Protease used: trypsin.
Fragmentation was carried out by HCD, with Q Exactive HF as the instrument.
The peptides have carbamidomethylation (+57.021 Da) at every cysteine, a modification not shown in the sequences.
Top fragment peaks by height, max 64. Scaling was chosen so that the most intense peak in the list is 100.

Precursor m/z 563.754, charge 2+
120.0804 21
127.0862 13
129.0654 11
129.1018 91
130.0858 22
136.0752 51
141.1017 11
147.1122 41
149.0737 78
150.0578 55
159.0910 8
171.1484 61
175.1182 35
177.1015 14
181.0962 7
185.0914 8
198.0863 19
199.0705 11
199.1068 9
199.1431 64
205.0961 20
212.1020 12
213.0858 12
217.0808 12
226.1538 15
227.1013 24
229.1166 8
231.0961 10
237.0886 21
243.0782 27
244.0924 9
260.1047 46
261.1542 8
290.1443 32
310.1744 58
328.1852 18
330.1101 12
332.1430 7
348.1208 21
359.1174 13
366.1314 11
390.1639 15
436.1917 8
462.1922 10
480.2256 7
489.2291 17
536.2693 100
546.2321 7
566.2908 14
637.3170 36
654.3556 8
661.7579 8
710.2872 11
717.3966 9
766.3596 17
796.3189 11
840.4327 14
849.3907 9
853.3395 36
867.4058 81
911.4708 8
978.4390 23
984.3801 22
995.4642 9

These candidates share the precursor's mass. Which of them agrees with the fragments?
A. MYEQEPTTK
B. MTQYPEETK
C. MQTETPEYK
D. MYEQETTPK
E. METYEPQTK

C; MQTETPEYK. Matched ions (b and y): 2 for A, 3 for B, 8 for C, 2 for D and 2 for E.

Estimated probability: 0.99
Ions assigned: 129.1018 is y1-H2O; 130.0858 is y1-NH3; 136.0752 is immonium Y; 147.1122 is y1; 243.0782 is b2-NH3; 260.1047 is b2; 310.1744 is y2; 332.1430 is internal-TET; 390.1639 is internal-PEY; 489.2291 is y8-H2O 2+; 536.2693 is y4; 637.3170 is y5; 766.3596 is y6; 849.3907 is y7-H2O; 867.4058 is y7; 978.4390 is y8-NH3; 995.4642 is y8